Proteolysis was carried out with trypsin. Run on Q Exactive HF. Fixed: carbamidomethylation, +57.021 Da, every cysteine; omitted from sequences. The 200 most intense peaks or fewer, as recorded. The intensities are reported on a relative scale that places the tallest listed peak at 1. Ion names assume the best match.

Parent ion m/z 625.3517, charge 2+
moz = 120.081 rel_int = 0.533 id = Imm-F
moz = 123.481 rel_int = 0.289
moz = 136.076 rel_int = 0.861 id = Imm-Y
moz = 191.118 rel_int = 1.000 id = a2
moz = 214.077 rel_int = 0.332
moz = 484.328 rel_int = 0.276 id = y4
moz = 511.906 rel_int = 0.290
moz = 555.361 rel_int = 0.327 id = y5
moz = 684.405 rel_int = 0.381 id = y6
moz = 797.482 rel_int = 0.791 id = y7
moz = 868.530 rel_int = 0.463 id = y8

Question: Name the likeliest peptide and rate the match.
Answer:
  AFYALEAPVLR [very strong, 99%]

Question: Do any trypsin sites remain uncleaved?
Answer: No site was missed.

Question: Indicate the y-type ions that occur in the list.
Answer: y4, y5, y6, y7 and y8.